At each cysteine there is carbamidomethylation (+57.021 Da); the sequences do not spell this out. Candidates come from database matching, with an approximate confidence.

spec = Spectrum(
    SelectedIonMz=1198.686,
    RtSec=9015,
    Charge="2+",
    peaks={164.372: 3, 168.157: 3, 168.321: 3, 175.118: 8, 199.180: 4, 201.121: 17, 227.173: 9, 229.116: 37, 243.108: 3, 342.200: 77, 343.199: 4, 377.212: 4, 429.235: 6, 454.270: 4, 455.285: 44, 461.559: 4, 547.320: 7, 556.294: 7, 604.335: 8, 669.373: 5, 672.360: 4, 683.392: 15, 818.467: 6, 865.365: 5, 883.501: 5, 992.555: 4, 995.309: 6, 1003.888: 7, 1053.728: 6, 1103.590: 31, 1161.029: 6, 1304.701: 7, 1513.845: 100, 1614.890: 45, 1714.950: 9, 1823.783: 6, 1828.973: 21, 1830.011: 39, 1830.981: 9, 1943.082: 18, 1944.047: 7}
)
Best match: none found
Precursor neutral mass: 2395.357 Da

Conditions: Digestion protease: trypsin. For these measurements the instrument was Q Exactive and fragmentation was done by HCD.